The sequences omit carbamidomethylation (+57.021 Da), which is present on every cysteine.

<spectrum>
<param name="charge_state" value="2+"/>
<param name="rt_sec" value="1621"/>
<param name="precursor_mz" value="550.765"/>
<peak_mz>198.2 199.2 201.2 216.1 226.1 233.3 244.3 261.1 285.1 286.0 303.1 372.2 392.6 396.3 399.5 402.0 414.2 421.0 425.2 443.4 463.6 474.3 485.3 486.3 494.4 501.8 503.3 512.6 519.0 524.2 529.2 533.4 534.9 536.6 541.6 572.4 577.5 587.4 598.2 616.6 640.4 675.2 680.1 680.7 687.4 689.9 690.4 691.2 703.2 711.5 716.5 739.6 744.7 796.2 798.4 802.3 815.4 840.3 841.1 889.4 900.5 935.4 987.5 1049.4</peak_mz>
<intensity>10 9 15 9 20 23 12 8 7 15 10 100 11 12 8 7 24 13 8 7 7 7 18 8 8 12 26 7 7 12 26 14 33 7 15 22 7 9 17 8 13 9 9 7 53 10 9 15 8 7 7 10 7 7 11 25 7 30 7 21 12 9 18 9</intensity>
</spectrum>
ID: [Gln->pyro-Glu]-QSSQDSLPQK
Est. probability: 99%
Lower-ranked matches: none
Modified residues: cyclisation to pyroglutamate on the N-terminus; Formula: C45H73N13O19; Calculated monoisotopic mass: 1099.5146 Da; Source protein: Alpha-mannosidase 2 (Man2a1, P27046); Position in protein: 628-637; Order not shown by the fragments: Q1-S3, P8-K10
Peak annotations:
| m/z | ion |
|---|---|
| 286.0 | b3 |
| 372.2 | y3 |
| 414.2 | b4 |
| 485.3 | y4 |
| 486.3 | y4 isotope |
| 529.2 | b5 |
| 541.6 | prec-H2O 2+ |
| 572.4 | y5 |
| 598.2 | b6-H2O |
| 687.4 | y6 |
| 798.4 | y7-NH3 or a8 |
| 815.4 | y7 |

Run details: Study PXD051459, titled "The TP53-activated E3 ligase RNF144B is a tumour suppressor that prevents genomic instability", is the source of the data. Origin (species): Mus musculus. Conditions of this sample: material: oncogene-expressing (E1A, HRas G12V) mouse embryonic fibroblasts; genotype: control shRNA (Renilla); medium: DMEM with 10% FBS. The protease used was trypsin. The measurements used Orbitrap Eclipse as the mass spectrometer and HCD for fragmentation. Fragment tolerance: 0.5 m/z.